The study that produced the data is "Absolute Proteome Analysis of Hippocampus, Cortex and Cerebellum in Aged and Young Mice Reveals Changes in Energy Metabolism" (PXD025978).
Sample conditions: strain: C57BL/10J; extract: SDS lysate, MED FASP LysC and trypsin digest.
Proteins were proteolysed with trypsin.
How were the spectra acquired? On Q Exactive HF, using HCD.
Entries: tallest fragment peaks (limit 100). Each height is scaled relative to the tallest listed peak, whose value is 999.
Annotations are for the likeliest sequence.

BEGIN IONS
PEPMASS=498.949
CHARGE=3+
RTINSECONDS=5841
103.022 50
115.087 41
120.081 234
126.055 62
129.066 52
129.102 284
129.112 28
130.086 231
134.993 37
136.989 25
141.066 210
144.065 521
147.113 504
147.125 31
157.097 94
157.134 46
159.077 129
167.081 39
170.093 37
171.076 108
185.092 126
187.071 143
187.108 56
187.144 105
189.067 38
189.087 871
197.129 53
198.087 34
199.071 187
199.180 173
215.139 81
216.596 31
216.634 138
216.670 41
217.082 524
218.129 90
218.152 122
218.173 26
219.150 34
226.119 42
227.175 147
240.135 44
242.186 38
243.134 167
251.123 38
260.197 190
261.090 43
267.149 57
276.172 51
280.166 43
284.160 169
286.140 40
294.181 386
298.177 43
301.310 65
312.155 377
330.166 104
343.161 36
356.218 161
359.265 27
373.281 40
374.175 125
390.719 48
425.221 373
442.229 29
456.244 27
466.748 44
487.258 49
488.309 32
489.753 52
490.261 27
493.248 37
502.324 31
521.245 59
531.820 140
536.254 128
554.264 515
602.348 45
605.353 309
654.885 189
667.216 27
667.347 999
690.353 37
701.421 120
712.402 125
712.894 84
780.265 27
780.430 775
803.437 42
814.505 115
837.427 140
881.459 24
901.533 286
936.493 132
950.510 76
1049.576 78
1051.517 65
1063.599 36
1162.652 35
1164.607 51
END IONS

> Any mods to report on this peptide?
None to report.

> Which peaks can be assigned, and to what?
[(120.081, "imm F"), (129.102, "y(1)-H2O"), (129.112, "imm R"), (130.086, "y(1)-NH3"), (147.113, "y(1)"), (159.077, "a(2)"), (187.071, "b(2)"), (187.144, "y(3)++"), (242.186, "y(2)-H2O"), (260.197, "y(2)"), (286.140, "b(3)"), (373.281, "y(3)"), (502.324, "y(4)"), (531.820, "y(9)++"), (605.353, "y(10)++"), (654.885, "y(11)++"), (712.402, "y(12)++")]

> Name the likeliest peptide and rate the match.
ADVFSRFGIEIIK 0.99
Another precursor seems to contribute: DTLLEMFK (2+, m/z 498.76): b(2) 217.082, y(2) 294.181, b(3) 330.166, y(3) 425.221, y(4) 554.264, y(5) 667.347, y(6) 780.430